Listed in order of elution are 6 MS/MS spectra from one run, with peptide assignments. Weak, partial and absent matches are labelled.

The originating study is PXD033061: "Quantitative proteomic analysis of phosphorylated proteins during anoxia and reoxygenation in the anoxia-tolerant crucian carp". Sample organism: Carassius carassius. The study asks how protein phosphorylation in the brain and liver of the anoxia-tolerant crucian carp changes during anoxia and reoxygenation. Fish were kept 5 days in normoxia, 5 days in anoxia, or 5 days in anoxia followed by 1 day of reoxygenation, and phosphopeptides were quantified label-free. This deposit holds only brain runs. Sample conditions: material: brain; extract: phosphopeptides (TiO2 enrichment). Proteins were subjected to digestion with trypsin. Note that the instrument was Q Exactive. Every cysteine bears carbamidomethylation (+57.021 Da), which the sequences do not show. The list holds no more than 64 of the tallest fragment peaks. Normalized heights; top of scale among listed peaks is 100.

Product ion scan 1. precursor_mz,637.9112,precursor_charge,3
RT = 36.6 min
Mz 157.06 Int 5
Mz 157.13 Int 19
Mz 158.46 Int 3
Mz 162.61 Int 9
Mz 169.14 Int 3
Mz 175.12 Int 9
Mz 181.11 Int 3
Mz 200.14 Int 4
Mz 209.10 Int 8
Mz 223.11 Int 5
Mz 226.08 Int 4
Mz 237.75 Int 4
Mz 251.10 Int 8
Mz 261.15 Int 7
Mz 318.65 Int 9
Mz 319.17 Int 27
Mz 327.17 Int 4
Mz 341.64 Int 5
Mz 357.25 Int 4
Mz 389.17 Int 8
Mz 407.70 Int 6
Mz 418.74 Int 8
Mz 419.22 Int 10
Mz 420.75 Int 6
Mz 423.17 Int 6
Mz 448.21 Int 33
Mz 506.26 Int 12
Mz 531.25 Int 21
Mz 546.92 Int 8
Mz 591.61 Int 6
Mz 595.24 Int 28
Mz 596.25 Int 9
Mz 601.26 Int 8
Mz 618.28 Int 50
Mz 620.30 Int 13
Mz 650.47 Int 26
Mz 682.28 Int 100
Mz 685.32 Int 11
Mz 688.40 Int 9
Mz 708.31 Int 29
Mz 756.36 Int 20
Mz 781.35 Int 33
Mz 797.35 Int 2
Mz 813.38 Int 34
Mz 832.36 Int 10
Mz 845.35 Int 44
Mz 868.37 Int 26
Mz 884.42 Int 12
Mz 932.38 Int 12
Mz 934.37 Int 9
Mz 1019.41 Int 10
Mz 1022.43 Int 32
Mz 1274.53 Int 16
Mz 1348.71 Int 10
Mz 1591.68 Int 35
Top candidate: S(ph)RTTS(ph)LSSSYSM(ox)EGSR (35%) or S(ph)RTT(ph)SLSSSYSM(ox)EGSR (20%) or SRT(ph)TS(ph)LSSSYSM(ox)EGSR (10%) or S(ph)RT(ph)TSLSSSYSM(ox)EGSR (5%)
These differ only in where the modification sits.
Annotated peaks under the best match: 175.12 is y_1 | 319.17 is y_3 | 341.64 is y_6++ | 423.17 is y_7++ | 448.21 is y_4 | 531.25 is y_5-CH4SO | 601.26 is y_11-H2O++ | 618.28 is y_6-CH4SO | 682.28 is y_6 | 708.31 is b_6-H3PO4 | 781.35 is y_7-CH4SO | 845.35 is y_7 | 932.38 is y_8 | 1019.41 is y_9
Further peaks fit a co-eluting peptide: AIAHYEQAADYYKGEESNSSANK, 4+, precursor 637.29. Ions: 261.15 is y_2 | 419.22 is y_4 | 506.26 is y_5 | 620.30 is y_6 | 813.38 is b_7 | 884.42 is b_8 | 1022.43 is y_10 | 1591.68 is y_14

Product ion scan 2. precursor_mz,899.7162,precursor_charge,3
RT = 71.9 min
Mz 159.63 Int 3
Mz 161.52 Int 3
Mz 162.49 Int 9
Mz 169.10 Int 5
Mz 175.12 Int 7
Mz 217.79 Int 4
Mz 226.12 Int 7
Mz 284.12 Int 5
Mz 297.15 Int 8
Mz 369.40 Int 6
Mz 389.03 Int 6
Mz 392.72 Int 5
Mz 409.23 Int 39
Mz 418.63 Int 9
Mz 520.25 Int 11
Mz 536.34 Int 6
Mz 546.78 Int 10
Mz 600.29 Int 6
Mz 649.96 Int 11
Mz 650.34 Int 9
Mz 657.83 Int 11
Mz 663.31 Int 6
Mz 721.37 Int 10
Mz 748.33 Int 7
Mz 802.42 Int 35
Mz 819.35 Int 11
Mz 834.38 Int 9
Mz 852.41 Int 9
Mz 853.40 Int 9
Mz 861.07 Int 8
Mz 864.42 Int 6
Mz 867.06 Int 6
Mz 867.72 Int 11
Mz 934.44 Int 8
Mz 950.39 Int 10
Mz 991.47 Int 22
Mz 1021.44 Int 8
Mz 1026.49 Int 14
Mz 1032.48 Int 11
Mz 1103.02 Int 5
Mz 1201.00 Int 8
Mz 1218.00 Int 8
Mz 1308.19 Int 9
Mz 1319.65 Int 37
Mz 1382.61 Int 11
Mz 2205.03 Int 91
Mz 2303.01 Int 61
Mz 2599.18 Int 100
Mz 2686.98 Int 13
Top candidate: APQPGS(ph)PNYCKPDALAMATAS(ph)PHR (80%) or APQPGS(ph)PNYCKPDALAMAT(ph)ASPHR (5%)
These differ only in where the modification sits.
Protein match: Potassium voltage-gated channel subfamily C member 1-like isoform X1 (LOC113047187, A0A6P6JWM3)
Annotated peaks under the best match: 169.10 is b_2 | 175.12 is y_1 | 284.12 is PDA internal | 297.15 is b_3 | 409.23 is y_3 | 520.25 is b_6-H3PO4 | 650.34 is y_6-H3PO4 | 721.37 is y_7-H3PO4 | 748.33 is y_6 | 819.35 is y_7 | 852.41 is y_8-H3PO4 | 867.06 is precursor-H3PO4+++ | 950.39 is y_8 | 991.47 is y_18-H3PO4++ | 1021.44 is y_9 | 1201.00 is y_21++ | 1319.65 is y_13-H3PO4 | 2303.01 is y_21-H3PO4

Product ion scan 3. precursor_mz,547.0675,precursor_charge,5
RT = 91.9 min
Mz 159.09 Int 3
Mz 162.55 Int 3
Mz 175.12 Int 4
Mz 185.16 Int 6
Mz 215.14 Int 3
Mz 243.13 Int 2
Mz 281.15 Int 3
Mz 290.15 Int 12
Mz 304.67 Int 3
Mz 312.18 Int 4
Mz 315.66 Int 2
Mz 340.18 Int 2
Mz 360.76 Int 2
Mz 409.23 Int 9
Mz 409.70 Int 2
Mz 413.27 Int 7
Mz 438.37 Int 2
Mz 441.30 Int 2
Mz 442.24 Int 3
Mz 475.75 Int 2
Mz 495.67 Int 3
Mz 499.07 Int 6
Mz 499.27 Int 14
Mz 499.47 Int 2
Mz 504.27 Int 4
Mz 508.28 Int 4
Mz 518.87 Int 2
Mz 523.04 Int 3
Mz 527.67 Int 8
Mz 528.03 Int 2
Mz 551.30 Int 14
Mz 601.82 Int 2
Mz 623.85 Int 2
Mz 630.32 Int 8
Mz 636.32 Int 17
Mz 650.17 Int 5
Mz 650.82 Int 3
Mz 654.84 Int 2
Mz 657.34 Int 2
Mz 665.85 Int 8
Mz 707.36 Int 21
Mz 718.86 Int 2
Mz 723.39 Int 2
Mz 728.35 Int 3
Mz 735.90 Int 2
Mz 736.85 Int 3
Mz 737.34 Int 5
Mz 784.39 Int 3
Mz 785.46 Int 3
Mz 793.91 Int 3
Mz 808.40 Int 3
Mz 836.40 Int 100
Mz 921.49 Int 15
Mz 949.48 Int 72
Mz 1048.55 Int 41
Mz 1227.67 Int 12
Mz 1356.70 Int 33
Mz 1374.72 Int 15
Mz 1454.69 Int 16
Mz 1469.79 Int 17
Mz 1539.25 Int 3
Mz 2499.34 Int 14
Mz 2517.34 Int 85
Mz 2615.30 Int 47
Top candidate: ARVDHGAEIVIETLRLS(ph)GGTS(ph)PHR (35%) or ARVDHGAEIVIET(ph)LRLSGGTS(ph)PHR (25%) or ARVDHGAEIVIETLRLSGGT(ph)S(ph)PHR (20%)
These differ only in where the modification sits.
Annotated peaks under the best match: 175.12 is y_1 | 215.14 is TL internal | 243.13 is EI internal | 281.15 is b_5-H2O++ | 290.15 is b_5++ | 312.18 is y_2 | 409.23 is y_3 | 409.70 is b_8-H2O++ | 442.24 is b_4 | 636.32 is b_6 | 707.36 is b_7 | 736.85 is y_13-H3PO4++ | 808.40 is a_8 | 836.40 is b_8 | 921.49 is a_9 | 949.48 is b_9 | 1048.55 is b_10

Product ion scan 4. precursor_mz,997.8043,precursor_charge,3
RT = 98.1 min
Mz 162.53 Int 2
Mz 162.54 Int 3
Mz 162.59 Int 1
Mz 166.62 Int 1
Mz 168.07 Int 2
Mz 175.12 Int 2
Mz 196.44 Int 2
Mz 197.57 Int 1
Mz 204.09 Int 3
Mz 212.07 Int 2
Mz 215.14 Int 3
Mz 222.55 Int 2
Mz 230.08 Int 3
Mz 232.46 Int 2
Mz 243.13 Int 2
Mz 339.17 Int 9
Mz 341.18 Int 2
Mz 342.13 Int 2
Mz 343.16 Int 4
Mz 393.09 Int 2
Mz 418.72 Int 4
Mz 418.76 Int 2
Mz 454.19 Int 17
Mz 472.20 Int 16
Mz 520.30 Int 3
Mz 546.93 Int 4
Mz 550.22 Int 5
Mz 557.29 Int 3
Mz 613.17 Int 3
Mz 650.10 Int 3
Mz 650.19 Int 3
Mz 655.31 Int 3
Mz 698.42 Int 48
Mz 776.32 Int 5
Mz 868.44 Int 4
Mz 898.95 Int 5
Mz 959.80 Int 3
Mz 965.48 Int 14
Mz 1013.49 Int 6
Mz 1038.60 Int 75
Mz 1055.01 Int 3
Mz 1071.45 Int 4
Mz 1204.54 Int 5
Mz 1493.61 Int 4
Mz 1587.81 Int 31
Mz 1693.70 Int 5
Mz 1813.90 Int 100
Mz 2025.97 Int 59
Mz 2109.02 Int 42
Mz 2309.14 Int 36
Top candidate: ELNDISLT(ph)PDPEPAHEDPKDPIAIER (85%)
Cleavages seen: 8 of 25
Protein match: Protein RUFY3-like isoform X4 (LOC113078555, A0A6P6NBR4)
Residues the ladder does not order: E1-L2, N3-D4, I5-T8, P9-D10, P11-E12, P13-D17, P18-D20, P21-E25
Annotated peaks: 175.12 is y_1 | 215.14 is a_2 | 230.08 is ND internal | 243.13 is b_2 | 339.17 is b_3-H2O | 341.18 is DPK internal | 343.16 is LND internal | 454.19 is b_4-H2O | 472.20 is b_4 | 550.22 is PAHED internal | 698.42 is y_6 | 868.44 is b_8-H3PO4 | 898.95 is y_16-NH3++ | 1013.49 is y_18++ | 1038.60 is y_9 | 1055.01 is y_19-H3PO4++ | 1587.81 is y_14 | 1813.90 is y_16 | 2025.97 is y_18 | 2109.02 is y_19-H3PO4 | 2309.14 is y_21-H3PO4

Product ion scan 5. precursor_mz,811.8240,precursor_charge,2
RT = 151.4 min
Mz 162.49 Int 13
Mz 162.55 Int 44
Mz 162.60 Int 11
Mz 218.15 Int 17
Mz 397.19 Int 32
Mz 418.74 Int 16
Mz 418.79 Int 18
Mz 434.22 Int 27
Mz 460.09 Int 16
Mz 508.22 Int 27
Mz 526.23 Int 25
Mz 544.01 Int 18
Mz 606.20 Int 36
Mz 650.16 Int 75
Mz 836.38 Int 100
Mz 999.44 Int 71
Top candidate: (pyro)-QPS(ph)FTYSEWTDAK (80%) or (pyro)-QPSFT(ph)YSEWTDAK (5%)
These differ only in where the modification sits.
Annotated peaks under the best match: 218.15 is y_2 | 434.22 is y_4 | 526.23 is b_5-H3PO4 | 606.20 is b_5-H2O | 836.38 is y_7 | 999.44 is y_8

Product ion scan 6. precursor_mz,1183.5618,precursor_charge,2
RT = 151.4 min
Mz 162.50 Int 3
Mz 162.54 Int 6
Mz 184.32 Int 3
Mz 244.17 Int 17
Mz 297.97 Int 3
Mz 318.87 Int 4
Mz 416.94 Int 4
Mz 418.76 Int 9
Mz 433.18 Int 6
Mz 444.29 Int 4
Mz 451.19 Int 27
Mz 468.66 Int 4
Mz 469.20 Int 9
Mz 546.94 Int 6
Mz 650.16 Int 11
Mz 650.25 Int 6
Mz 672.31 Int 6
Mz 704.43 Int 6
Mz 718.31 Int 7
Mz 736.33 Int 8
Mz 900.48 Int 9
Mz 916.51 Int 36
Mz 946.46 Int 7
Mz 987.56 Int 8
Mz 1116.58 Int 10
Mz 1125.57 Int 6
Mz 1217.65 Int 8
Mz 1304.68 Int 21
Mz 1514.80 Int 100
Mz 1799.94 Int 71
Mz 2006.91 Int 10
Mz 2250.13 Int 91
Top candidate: S(ph)GPSSAPSTPLSTEAPDFLSLPK (55%) or SGPS(ph)SAPSTPLSTEAPDFLSLPK (20%) or SGPSS(ph)APSTPLSTEAPDFLSLPK (15%)
These differ only in where the modification sits.
Protein match: Cytoplasmic phosphatidylinositol transfer protein 1 (pitpnc1a, A0A6P6JVU0)
Annotated peaks under the best match: 244.17 is y_2 | 444.29 is y_4 | 469.20 is b_6-H3PO4 | 704.43 is y_6 | 900.48 is y_17++ | 916.51 is y_8 | 987.56 is y_9 | 1116.58 is y_10 | 1217.65 is y_11 | 1304.68 is y_12 | 1514.80 is y_14 | 1799.94 is y_17